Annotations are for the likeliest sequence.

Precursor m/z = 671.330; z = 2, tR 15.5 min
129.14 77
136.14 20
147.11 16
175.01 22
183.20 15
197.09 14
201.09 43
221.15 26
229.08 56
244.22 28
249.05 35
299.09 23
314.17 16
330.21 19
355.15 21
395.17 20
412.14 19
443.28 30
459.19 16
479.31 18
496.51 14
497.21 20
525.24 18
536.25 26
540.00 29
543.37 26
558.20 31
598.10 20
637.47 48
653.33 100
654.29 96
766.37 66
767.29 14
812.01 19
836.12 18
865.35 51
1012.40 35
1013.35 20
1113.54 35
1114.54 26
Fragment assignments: 147.11 y1 +K; 479.31 y5; 536.25 y6 +G; 637.47 y7 +T; 766.37 y8 +E; 865.35 y9 +V; 1012.40 y10 +F; 1113.54 y11 +T; 229.08 b2 +VE; 330.21 b3 +T; 129.14 y1-H2O; 459.19 b4-H2O; 558.20 b5-H2O; 201.09 a2; 767.29 y8 isotope; 1013.35 y10 isotope; 1114.54 y11 isotope
Possible sequences:
  VETFVETGSGTSK 99%
Modified residues: none
Chemical formula: C57H92N14O23
Calculated mass: 1340.6460 Da
Cleavages seen: 8 of 12
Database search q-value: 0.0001
Order taken from the database: V1-E2, S9-S12

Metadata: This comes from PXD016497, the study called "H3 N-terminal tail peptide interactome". The sample comes from Xenopus laevis. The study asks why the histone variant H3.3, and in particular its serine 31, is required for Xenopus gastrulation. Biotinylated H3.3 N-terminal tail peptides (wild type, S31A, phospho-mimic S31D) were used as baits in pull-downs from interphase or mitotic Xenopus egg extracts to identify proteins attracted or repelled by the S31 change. Recorded for this sample: material: egg extract; extract: biotinylated H3.3 N-terminal tail peptide pull-down, streptavidin beads. Proteolytic enzyme: trypsin. The instrument in this experiment was Orbitrap Fusion; ions were fragmented by HCD. MS2 resolution: low (0.5 m/z tolerance).